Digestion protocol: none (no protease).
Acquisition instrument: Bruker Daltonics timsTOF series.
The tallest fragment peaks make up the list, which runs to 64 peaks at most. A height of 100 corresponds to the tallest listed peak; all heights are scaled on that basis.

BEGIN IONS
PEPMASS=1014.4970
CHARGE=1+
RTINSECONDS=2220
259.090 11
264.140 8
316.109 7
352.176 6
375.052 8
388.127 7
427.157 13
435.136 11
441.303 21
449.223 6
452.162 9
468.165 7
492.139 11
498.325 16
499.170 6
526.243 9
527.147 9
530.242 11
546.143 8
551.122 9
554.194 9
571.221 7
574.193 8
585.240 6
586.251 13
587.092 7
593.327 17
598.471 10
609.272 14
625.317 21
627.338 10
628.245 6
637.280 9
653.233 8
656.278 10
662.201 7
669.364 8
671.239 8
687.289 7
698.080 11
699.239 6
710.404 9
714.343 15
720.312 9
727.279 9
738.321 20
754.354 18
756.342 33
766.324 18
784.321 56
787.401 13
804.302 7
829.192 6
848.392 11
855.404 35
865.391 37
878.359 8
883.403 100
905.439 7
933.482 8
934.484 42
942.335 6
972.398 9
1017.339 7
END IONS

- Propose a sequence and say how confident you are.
  EEEEGPIVL
Confidence: 99%
Other candidates: none found

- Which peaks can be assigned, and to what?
  * 441.30 = y4
* 498.33 = y5
* 259.09 = b2
* 388.13 = b3
* 574.19 = b5
* 671.24 = b6
* 784.32 = b7
* 883.40 = b8
* 499.17 = b4-H2O
* 653.23 = b6-H2O
* 766.32 = b7-H2O
* 865.39 = b8-H2O
* 756.34 = a7
* 855.40 = a8
* 316.11 = EEG internal

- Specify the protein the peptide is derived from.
  Probable ATP-dependent RNA helicase DDX27 (DDX27, Q96GQ7), residues 28 to 36.

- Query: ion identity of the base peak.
  The peak at m/z 883.403 is the ion b8, which here means the first 8 residues (EEEEGPIV), charge 1+.

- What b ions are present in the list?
  b2, b3, b5, b6, b7 and b8.